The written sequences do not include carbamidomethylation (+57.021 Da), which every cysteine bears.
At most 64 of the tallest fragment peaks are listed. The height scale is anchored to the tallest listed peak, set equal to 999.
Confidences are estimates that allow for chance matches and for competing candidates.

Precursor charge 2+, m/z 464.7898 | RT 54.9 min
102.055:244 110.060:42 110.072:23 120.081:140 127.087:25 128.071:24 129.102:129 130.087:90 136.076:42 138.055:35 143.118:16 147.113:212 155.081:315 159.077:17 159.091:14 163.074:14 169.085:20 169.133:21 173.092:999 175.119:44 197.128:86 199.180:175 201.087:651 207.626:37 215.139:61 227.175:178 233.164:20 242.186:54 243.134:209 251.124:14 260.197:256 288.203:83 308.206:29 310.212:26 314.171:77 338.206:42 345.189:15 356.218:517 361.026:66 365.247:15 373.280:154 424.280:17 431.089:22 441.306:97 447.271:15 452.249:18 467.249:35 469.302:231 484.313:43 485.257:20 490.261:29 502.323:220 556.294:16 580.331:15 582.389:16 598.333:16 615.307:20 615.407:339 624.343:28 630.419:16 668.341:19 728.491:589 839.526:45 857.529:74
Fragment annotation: E immonium 102.055; y1-H2O 129.102; y1-NH3 130.087; y1 147.113; a2 173.092; internal LL-CO 199.180; b2 201.087; internal EL-CO 215.139; internal LL 227.175; y2-H2O 242.186; internal EL 243.134; y2 260.197; y5^2+ 308.206; b3 314.171; internal ELL-H2O 338.206; internal ELL 356.218; y3 373.280; internal LLEI 469.302; y4-H2O 484.313; internal ELLE 485.257; y4 502.323; b5 556.294; y5 615.407; y6 728.491; y7-H2O 839.526; y7 857.529
Best hit: AELLEIIK
Match confidence: very high
Other possibilities: none in contention
Formula: C43H77N9O13
Monoisotopic mass: 927.5641 Da
Mass error: +1.0 ppm
Backbone bonds with an ion: 7 of 7
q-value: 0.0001
Protein match: Putative pre-mRNA-splicing factor ATP-dependent RNA helicase DHX32 (Dhx32, Q8BZS9)
Residues: 590-597
Protein's organism: Mus musculus
Neutral mass: 927.565 Da

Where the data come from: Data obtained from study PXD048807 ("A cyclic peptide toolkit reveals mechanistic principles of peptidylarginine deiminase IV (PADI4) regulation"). Taxon: Mus musculus. Proteolysis was carried out with trypsin. Setup: Q Exactive, HCD.